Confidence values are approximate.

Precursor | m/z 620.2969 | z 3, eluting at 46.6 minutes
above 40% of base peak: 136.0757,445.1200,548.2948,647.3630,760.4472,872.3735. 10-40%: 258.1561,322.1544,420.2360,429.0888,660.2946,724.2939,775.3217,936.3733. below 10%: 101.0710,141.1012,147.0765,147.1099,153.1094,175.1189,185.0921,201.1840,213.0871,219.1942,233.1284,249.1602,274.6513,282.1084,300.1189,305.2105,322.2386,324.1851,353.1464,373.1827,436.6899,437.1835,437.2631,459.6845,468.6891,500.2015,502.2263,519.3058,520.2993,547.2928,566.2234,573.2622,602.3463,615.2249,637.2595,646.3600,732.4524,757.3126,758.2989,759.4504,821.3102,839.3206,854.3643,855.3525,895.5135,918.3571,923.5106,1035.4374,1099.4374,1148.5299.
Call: (itraq8)-DQVIYPDSAEDM(ox)R (near certain)
Mods: an iTRAQ 8-plex tag on the N-terminus and oxidation on M12; Formula: C71[13C]7H123N20[15N]O29S; Theoretical neutral mass: 1857.8721 Da; Precursor mass error: -1.8 ppm; Intensity explained: 84%; Cleavages seen: 12 of 12; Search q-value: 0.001; Protein: ATP-binding cassette sub-family D member 1 (Abcd1, D3ZHR2); Measured neutral mass: 1857.869 Da
Explained peaks: 175.1189 is y1; 322.1544 is y2; 437.1835 is y3; 566.2234 is y4; 637.2595 is y5; 724.2939 is y6; 839.3206 is y7; 936.3733 is y8; 468.6891 is y8++; 1099.4374 is y9; 420.2360 is b1; 548.2948 is b2; 647.3630 is b3; 760.4472 is b4; 923.5106 is b5; 258.1561 is y2-CH4SO; 373.1827 is y3-CH4SO; 502.2263 is y4-CH4SO; 573.2622 is y5-CH4SO; 660.2946 is y6-CH4SO; 775.3217 is y7-CH4SO; 821.3102 is y7-H2O; 872.3735 is y8-CH4SO; 918.3571 is y8-H2O; 436.6899 is y8-CH4SO++; 459.6845 is y8-H2O++; 1035.4374 is y9-CH4SO; 1148.5299 is y10-CH4SO; 520.2993 is a2; 732.4524 is a4; 895.5135 is a5; 185.0921 is int. PD-CO; 213.0871 is int. PD; 282.1084 is int. PDS-H2O; 300.1189 is int. PDS; 500.2015 is int. PDSAE; 615.2249 is int. PDSAED; 101.0710 is imm(Q); 136.0757 is imm(Y); 305.2105 is tag ion

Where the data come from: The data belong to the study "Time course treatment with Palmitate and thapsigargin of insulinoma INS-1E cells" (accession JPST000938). Sample species: Rattus rattus. Protein digestion was performed with trypsin. Mass spectrometer LTQ Orbitrap Velos, fragmentation HCD.